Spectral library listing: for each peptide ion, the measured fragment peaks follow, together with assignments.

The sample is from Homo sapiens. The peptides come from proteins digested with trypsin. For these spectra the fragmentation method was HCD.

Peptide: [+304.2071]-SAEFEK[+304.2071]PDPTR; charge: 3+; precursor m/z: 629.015
175.118 236 y1+
201.086 48
227.747 64
230.170 72
233.182 30
241.081 59
245.076 34
259.139 39 y2-NH3+
281.681 34
305.216 78 whole tag
311.180 32
352.204 37
356.191 87 y3-NH3+
366.198 29
373.187 33
373.218 999 y3+
388.289 63
423.712 93
424.212 106
434.258 44
451.322 133
463.284 33 b2+
488.236 30
488.735 36
562.349 33
580.363 75
585.296 70 y5+
592.326 61 b3+
637.382 37
650.873 61 b6++
709.405 47
731.390 52
739.394 45 b4+
756.911 229 b8++
839.447 27
846.414 122
855.438 33
856.947 36
858.471 30
862.443 99
862.950 124
864.452 92
864.955 148
865.454 179
868.438 68 b5+
879.472 28
885.456 33
921.494 47
976.457 62
1351.687 37
1352.680 52
1354.684 29
1355.692 48
1357.700 51
1562.761 32
1563.754 48
1564.757 51
1566.764 36
1568.779 32
1570.786 91
1572.772 64
1573.802 44
1574.787 104
1576.793 77
Posterior probability: 0.99

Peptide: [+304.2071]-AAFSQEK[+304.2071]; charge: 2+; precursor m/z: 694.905
110.071 62
156.168 59
162.182 72
175.119 64
230.171 296
232.177 145
233.180 266
305.215 468 whole tag
348.257 175 a1+
376.252 464 b1+
376.288 103
388.289 141
404.284 283
408.263 68
419.259 156
436.257 177
447.289 399 b2+
451.321 698 y1+
504.347 74
521.345 132
532.342 577
549.338 131
566.358 129 a3+
580.362 221 y2+
594.357 316 b3+
662.911 122
663.391 277
667.413 169
681.390 199 b4+
686.410 82
687.419 84
691.396 82 y3-NH3+
702.448 127
703.450 167
708.420 104 y3+
777.442 136 y4-H2O+
795.453 291 y4+
809.449 200 b5+
853.420 62
875.461 94
890.527 79
910.495 62 a6+
938.490 257 b6+
942.521 200 y5+
956.499 76
970.536 116
1013.558 185 y6+
1084.594 161
1156.633 101
1159.643 72
1163.663 100
1164.649 149
1165.637 134
1167.652 75
1168.651 136
1170.658 149
1209.655 65
1210.646 133
1226.676 196
1227.667 778
1228.667 999
1232.682 222
1233.684 246
1234.683 276
Posterior probability: 0.99

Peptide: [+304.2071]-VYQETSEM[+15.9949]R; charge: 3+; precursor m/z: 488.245
110.071 776
115.052 68
119.049 52
136.075 999 immonium Y
145.076 44
146.079 46
158.093 45 y1-NH3+
175.119 193 y1+
181.097 53
188.648 49
195.076 53
227.753 108
230.171 69
232.177 52
241.081 64
258.156 150 y2-CH4SO+
267.109 131
278.684 49
292.185 48
305.216 279 whole tag
322.154 48 y2+
323.226 203
333.188 92
359.215 156
376.289 161 a1+
387.197 62 y3-CH4SO+
388.290 65
390.304 71
403.220 67
404.284 791 b1+
418.298 178
451.319 230
452.275 70
468.279 47
473.280 56
474.229 200 y4-CH4SO+
479.281 140
527.360 64
538.226 99 y4+
539.350 73 a2+
555.357 120
558.286 110
567.347 402 b2+
575.277 262 y5-CH4SO+
580.363 141
584.373 125
627.295 44
634.300 42
639.275 135 y5+
644.857 44
685.399 54
686.307 73
695.408 110 b3+
701.425 46
704.318 236 y6-CH4SO+
717.421 101
768.319 57 y6+
797.340 62
797.424 45
798.428 57
814.453 68
815.352 69
815.446 198
986.517 43
Posterior probability: 0.99